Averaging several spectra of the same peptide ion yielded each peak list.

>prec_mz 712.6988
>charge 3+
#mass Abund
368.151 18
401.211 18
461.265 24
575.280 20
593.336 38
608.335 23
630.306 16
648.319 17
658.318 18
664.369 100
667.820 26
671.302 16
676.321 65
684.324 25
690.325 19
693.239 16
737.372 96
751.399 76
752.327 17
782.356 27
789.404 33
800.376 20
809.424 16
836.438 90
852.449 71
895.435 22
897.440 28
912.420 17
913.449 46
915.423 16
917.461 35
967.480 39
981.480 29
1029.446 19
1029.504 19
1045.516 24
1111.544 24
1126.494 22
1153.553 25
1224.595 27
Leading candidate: IQDLNESLLEETSAAVTFR
Estimated confidence: 90%
PTMs: none | Chemical formula: C92H150N24O34 | Cleavages seen: 7 of 18 | Residues the ladder does not order: I1-S7, L9-E10, A15-R19
Assignments: {"y5": 593.336, "y6": 664.369, "y7": 751.399, "b7-H2O": 782.356, "b7": 800.376, "y8": 852.449, "b8-H2O": 895.435, "b8": 913.449, "y9": 981.480}

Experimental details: Origin (species): Zea mays. Frag. method: CID.